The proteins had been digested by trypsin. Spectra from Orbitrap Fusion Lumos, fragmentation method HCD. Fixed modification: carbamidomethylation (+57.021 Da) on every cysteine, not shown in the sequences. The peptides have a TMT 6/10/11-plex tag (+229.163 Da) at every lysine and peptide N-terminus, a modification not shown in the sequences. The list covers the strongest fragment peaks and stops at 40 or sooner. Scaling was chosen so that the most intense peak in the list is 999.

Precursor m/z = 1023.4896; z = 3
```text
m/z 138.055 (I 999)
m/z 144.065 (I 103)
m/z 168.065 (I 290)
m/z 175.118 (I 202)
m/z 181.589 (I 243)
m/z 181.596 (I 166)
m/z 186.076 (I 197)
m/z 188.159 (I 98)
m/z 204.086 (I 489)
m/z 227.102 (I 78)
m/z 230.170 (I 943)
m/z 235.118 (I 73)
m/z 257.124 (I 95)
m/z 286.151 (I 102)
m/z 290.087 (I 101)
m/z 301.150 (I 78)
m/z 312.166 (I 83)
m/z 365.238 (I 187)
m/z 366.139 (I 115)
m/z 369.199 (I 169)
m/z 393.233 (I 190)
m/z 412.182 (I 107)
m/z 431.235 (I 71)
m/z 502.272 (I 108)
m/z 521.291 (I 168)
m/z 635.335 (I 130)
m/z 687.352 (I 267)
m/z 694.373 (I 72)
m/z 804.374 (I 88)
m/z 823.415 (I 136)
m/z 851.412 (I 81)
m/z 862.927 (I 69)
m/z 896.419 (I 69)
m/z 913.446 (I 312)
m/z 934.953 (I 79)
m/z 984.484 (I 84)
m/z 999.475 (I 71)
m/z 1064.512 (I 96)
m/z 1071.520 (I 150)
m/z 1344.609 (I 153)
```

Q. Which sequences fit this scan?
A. YQNSESGEKNEGSESAPEGQAQQR
Probability correct: 99%

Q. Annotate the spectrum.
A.
- 230.170: whole tag
- 913.446: y8
- 687.352: y6
- 175.118: y1
- 393.233: b1
- 365.238: a1
- 521.291: b2
- 1344.609: y13
- 1071.520: y10
- 823.415: a5
- 635.335: b3
- 502.272: y4
- 412.182: int(PEGQ)
- 286.151: y2-NH3
- 257.124: int(GQA)
- 984.484: y9
- 851.412: b5
- 934.953: b13++
- 431.235: y3
- 999.475: b14++
- 862.927: b11++
- 896.419: y8-NH3

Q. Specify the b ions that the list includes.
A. b1, b2, b3, b5, b11, b13 and b14.

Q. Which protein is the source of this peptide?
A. Y-box binding protein 1 (YBX1, A0A8D1VRH0), residues 257 to 280; the same sequence is also encoded elsewhere (other genes: 3).

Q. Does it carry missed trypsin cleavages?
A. missed=1; after K9.

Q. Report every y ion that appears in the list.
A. y1, y3, y4, y6, y8, y9, y10 and y13.